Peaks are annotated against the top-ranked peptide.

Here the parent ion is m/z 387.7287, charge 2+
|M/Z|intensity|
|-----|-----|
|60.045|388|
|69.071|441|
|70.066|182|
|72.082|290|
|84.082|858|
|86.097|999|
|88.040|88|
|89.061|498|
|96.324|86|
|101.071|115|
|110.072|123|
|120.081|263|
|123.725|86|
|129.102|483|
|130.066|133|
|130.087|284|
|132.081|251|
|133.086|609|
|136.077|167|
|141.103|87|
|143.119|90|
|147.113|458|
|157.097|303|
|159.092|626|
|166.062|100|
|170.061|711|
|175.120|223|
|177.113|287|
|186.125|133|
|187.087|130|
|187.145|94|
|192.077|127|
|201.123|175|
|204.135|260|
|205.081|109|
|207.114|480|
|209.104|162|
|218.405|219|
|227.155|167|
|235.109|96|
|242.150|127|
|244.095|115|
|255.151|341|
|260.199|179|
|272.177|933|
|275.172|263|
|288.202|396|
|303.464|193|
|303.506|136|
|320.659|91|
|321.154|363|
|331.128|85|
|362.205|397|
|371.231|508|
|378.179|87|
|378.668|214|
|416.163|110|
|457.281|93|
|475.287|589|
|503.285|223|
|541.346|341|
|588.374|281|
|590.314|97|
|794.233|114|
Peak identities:
y(1)	147.113
y(2)	204.135
y(3)	275.172
y(4)	362.205
y(5)	475.287
y(6)	588.374
y(1)-H2O	129.102
y(1)-NH3	130.087
y(2)-H2O	186.125
y(5)-H2O	457.281
a(2)	272.177
immonium S	60.045
immonium K-NH3	84.082
immonium L/I	86.097
immonium W	159.092
Hits:
  WILSAGK (0.99)
Chemical formula: C37H59N9O9
Error: -0.9 ppm
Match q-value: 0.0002
Measured neutral mass: 773.443 Da
Stretches of unproven order: none

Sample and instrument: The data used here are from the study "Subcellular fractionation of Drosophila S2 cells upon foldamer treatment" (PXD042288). Sample organism: Drosophila melanogaster. The sample: material: cultured cells; medium: Schneider's Drosophila medium; time: 48 h. The peptides result from digestion with trypsin. MS instrument: Q Exactive HF | fragmentation: HCD.